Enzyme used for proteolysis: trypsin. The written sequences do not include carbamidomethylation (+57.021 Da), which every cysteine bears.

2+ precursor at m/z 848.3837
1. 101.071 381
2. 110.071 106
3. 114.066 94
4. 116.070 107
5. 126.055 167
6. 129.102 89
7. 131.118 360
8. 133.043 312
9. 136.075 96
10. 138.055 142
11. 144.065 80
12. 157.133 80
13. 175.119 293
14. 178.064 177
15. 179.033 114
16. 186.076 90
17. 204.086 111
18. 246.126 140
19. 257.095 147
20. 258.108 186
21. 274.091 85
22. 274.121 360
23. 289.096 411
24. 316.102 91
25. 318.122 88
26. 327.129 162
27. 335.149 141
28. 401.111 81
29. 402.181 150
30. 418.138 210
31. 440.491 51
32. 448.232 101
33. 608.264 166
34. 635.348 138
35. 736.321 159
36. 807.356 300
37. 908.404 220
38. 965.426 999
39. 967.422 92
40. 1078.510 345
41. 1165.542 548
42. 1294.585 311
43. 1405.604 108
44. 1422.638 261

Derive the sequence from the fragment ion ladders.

The precursor at m/z 848.3837, charge 2+, has a neutral mass of 1694.753 Da.

The y ions, taken from the C-terminus, build up from water plus a proton (19.018):
y1 175.119: +156.101 = R
y2 335.149: +160.030 = C(+57.02)
y3 448.232: +113.083 = L/I
y4 608.264: +160.032 = C(+57.02)
y5 736.321: +128.057 = Q
y6 807.356: +71.035 = A
y7 908.404: +101.048 = T
y8 965.426: +57.022 = G
y9 1078.510: +113.084 = L/I
y10 1165.542: +87.032 = S
y11 1294.585: +129.043 = E
y12 1422.638: +128.053 = Q
Last y ion to whole peptide (MH+): 273.12 = possibly C(+57.02) + L/I, or S + W (order not shown)

b fragments, read from the N-terminus, starting with one proton (1.007):
b2 274.121: +273.114 = possibly C(+57.02) + L/I, or S + W (order not shown)
b3 402.181: +128.060 = Q

Combined: (273.114 Da)QESLGTAQCLCR. These steps give only the mass of each gap. Read L as L or I.

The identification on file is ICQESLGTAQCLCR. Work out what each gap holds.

Gap 273.114 -> IC(cam) (273.115)
The peptide's calculated mass is 1694.754 Da.

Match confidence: very high, 99%
Annotation: y8 (965.43), y10 (1165.54), int. CQ (289.10), imm. Q (101.07), b2 (274.12), y9 (1078.51), imm. C(cam) (133.04), y11 (1294.59), y6 (807.36), y1 (175.12), y12 (1422.64), y7 (908.40), int. CQE (418.14), int. QE (258.11), y4 (608.26), y5 (736.32), b3 (402.18), y2 (335.15), a2 (246.13), y12-17 (1405.60), y3 (448.23), y2-17 (318.12)